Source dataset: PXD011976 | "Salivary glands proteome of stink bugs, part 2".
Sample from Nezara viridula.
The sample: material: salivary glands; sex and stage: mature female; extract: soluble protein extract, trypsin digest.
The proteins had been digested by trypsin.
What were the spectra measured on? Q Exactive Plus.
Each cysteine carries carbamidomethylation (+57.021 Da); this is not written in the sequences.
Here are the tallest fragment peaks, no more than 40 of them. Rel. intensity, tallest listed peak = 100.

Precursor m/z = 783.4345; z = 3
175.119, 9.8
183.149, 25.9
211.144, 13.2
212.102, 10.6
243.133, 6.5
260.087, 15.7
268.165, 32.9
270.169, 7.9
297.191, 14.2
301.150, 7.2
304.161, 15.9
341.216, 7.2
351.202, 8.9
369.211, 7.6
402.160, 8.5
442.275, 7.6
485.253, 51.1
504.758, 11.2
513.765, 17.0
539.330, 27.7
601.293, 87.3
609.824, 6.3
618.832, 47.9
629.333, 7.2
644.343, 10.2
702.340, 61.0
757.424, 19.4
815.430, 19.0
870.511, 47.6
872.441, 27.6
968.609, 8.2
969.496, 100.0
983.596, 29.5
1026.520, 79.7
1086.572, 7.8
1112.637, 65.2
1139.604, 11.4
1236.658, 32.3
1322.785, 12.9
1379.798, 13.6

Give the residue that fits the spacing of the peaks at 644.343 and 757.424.
A gap of 113.081 fits leucine or isoleucine (L/I), residue mass 113.084.

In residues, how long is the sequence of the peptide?
Residues: 22.

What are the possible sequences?
KLGMVDLLIEPLGPGLTPAEER (confidence 0.99)

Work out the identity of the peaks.
y1 175.119, internal PL-CO 183.149, internal PL 211.144, internal GPG 212.102, internal IE 243.133, internal PLG 268.165, y5²⁺ 301.150, y2 304.161, internal PGLT 369.211, y9²⁺ 485.253, y10-H2O²⁺ 504.758, y10²⁺ 513.765, y5 601.293, y12-H2O²⁺ 609.824, y12²⁺ 618.832, b6 644.343, y6 702.340, b7 757.424, y7 815.430, b8 870.511, y8 872.441, y9 969.496, b9 983.596, y10 1026.520, b10 1112.637, y11 1139.604, y12 1236.658, b12 1322.785, b13 1379.798

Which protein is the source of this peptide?
Trifunctional enzyme subunit alpha, mitochondrial (NEZAVI_LOCUS6048, A0A9P0H5L4), residues 212 to 233.

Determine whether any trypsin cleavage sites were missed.
The count is 1, after K1.

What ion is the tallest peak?
m/z 969.496 is y9: the last 9 residues (PGLTPAEER), charge 1+.

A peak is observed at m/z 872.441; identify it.
Peak at m/z 872.441, assigned y8: the last 8 residues (GLTPAEER), charge 1+.